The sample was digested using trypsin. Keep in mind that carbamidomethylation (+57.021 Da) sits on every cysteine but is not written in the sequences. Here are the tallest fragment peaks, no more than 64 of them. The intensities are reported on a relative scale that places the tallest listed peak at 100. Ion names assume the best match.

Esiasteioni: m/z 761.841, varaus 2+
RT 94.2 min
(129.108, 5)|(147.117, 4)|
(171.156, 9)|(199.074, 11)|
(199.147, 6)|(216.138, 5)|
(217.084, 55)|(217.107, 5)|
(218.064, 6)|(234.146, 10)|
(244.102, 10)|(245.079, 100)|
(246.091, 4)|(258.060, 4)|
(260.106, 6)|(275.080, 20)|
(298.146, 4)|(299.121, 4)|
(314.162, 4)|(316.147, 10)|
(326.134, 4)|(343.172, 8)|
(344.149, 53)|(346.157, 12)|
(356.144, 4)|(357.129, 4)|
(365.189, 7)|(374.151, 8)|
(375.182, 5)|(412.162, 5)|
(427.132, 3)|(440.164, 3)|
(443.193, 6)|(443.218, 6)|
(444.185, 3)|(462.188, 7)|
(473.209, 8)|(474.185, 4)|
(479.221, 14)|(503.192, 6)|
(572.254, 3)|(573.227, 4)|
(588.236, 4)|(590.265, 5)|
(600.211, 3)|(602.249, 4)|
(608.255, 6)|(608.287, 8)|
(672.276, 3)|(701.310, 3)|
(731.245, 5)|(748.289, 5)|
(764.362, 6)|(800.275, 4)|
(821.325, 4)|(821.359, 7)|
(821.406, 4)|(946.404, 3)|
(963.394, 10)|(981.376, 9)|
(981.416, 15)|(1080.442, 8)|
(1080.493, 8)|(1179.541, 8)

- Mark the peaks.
  234.146 y2; 365.189 y3; 608.287 y5; 764.362 y7; 981.416 y9; 1080.493 y10; 1179.541 y11; 245.079 b2; 344.149 b3; 443.218 b4; 216.138 y2-H2O; 590.265 y5-H2O; 963.394 y9-H2O; 326.134 b3-H2O; 217.084 a2; 316.147 a3; 199.147 internal-VV; 246.091 internal-NM; 260.106 internal-VC; 374.151 internal-VCGG

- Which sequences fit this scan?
  DEVVVCGGVENMSK
Probability correct: 99%
Could also be: none

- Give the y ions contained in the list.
  y2, y3, y5, y7, y9, y10 and y11.

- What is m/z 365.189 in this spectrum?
  For m/z 365.189, the assignment is y3: the last 3 residues (MSK), charge 1+.

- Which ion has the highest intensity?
  m/z: 245.079 | Ion: b2 | Description: the first 2 residues (DE), charge 1+

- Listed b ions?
  b2, b3 and b4.